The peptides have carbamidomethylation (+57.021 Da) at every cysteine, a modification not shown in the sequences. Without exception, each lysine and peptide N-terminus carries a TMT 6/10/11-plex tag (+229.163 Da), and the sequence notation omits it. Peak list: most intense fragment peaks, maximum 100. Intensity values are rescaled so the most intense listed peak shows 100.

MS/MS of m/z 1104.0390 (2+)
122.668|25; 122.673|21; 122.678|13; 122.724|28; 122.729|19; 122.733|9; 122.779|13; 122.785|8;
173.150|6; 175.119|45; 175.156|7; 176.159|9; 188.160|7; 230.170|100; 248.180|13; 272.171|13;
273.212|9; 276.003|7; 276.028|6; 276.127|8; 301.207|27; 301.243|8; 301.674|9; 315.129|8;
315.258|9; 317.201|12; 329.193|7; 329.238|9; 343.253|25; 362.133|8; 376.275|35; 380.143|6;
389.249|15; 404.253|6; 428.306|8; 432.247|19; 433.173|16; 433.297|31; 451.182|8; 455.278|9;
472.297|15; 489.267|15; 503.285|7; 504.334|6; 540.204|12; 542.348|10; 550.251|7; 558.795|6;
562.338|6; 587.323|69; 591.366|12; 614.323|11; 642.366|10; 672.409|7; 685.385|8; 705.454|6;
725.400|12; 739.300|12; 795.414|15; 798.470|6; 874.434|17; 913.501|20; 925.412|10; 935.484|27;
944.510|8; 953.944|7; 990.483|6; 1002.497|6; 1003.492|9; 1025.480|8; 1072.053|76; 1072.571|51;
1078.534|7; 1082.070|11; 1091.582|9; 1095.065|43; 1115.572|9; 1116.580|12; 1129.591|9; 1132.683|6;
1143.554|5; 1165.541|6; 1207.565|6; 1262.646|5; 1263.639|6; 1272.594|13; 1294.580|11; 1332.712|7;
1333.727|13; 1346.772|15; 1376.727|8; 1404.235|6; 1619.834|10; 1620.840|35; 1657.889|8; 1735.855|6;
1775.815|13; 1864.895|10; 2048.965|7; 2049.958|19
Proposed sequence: AMGPVIDEMASEYEGK with a sodium ion in place of a proton (+21.982 Da) (unlocalised)
How sure: 90%
From protein: Thioredoxin (trxA, A0A6P1ZII2)
Protein's organism: Oceanidesulfovibrio marinus
Precursor neutral mass: 2206.063 Da
Fragment ions:
* 230.170 = cleaved tag
* 273.212 = a1+
* 301.207 = b1+
* 376.275 = y1+
* 404.253 = a2+
* 432.247 = b2+
* 433.297 = y2+
* 489.267 = b3+
* 562.338 = y3+
* 685.385 = b5+
* 725.400 = y4+
* 798.470 = b6+
* 935.484 = b7+
* 953.944 = y15++
* 1143.554 = y8+
* 1272.594 = y9+
* 1775.815 = y14+

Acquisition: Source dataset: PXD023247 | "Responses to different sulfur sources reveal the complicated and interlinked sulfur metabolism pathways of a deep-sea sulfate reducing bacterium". Origin (species): Oceanidesulfovibrio marinus. The digesting enzyme was trypsin. The measurements used Q Exactive Plus as the mass spectrometer and HCD for fragmentation.